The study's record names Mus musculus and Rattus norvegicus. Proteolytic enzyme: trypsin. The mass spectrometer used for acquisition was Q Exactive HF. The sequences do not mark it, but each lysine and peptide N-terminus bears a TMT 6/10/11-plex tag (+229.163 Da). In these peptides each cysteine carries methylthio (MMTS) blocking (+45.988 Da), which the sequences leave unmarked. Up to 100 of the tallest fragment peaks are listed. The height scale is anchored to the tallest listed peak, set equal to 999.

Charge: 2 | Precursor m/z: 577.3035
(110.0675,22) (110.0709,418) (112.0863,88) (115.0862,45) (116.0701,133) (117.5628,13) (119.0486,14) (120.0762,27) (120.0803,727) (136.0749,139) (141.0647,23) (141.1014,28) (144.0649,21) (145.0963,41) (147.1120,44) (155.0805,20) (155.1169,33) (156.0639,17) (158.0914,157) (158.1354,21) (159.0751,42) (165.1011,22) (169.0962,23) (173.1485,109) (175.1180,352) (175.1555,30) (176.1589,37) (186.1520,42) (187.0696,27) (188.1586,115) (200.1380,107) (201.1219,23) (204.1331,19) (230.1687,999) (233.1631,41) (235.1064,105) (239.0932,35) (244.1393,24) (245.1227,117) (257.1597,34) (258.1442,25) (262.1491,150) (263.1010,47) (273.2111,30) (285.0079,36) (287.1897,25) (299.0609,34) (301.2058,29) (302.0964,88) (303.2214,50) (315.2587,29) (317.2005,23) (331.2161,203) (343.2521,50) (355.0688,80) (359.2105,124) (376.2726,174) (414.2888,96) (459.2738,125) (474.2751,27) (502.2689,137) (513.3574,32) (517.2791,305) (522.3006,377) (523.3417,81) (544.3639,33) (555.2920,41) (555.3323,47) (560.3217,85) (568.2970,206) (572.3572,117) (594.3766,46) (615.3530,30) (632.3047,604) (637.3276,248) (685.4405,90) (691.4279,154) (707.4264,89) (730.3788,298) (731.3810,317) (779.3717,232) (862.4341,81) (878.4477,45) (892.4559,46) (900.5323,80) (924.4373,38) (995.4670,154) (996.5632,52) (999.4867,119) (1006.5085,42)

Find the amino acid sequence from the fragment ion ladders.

Since the precursor at m/z 577.3035 has charge 2+, its neutral mass is 1152.592 Da.

y series, read from the C-terminus, beginning at water plus a proton (19.018):
y1 175.1180: +156.1002 = R
y2 262.1491: +87.0311 = S
y4 522.3006: +260.1515 = a mass that would fit F + L/I
y5 637.3276: +115.0270 = D
From the last y ion to the whole peptide (MH+): 516.27 = a mass that would fit T + W, after taking off the terminal +229.16

The b series goes from the N-terminus, and its starting value is a proton (1.007):
b1 331.2161: +330.2088 = T with the terminal +229.16
b? 517.2791: +186.0630 = a mass that would fit W, or A + D, or E + G
b? 632.3047: +115.0256 = D
b? 779.3717: +147.0670 = F
b? 892.4559: +113.0842 = L/I
Difference between MH+ less water and the last b ion: 243.13 = a mass that would fit R + S

So far the sequence reads T(186.0630 Da)DFLSR, with masses in place of the unread parts. I and L are not distinguished.

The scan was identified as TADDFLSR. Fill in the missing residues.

Gap 186.0630 -> AD (186.064)
The whole peptide comes to 1152.598 Da, against 1152.592 measured.

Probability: 99%
Identified fragments: [(112.09, "imm R-NH3"), (120.08, "imm F"), (158.09, "y1-NH3"), (175.12, "y1"), (230.17, "cleaved tag"), (244.14, "y2-H2O"), (245.12, "y2-NH3"), (262.15, "y2"), (302.10, "internal ADD"), (303.22, "a1"), (331.22, "b1"), (517.28, "b3"), (522.30, "y4"), (568.30, "p-H2O(2+)"), (632.30, "b4"), (637.33, "y5"), (779.37, "b5"), (892.46, "b6")]